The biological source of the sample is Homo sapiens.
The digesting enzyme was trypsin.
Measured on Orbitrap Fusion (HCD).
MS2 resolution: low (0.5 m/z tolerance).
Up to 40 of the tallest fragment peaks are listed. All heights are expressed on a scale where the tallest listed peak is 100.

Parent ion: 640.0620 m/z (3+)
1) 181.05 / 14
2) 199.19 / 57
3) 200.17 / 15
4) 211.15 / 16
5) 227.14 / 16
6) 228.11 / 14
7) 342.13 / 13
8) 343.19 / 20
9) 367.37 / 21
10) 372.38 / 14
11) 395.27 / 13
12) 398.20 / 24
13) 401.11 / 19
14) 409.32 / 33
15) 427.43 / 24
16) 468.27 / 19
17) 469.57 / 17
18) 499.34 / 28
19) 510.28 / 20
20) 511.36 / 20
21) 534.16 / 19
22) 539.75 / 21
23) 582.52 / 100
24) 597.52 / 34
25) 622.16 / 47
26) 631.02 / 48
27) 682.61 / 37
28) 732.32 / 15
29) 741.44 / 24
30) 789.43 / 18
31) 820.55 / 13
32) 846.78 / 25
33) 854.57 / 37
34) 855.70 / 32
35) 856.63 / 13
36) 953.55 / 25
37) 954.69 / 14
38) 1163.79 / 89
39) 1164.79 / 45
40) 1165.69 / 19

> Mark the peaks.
{"499.34": "y4", "741.44": "y6 +EL", "854.57": "y7 +L", "953.55": "y8 +V", "534.16": "y9 2+ +L", "1163.79": "y10 +P", "582.52": "y10 2+", "682.61": "y12 2+ +SL", "732.32": "y13 2+ +V", "789.43": "y14 2+ +N", "846.78": "y15 2+ +D", "227.14": "b2 +IL", "342.13": "b3 +D", "468.27": "y8-H2O 2+", "199.19": "a2", "954.69": "y8 13C", "1164.79": "y10 13C"}

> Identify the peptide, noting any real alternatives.
ILDNVSLPLVLELPVKR
Conf.: near certain
Also possible: -

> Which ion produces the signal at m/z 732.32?
That's y13 2+ at m/z 732.32, in other words the last 13 residues (VSLPLVLELPVKR), charge 2+.

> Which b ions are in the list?
b2 and b3.

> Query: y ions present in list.
y4, y6, y7, y8, y9, y10, y12, y13, y14 and y15.

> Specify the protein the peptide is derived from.
Ubiquitin carboxyl-terminal hydrolase 38 (USP38, Q8NB14), residues 780 to 796.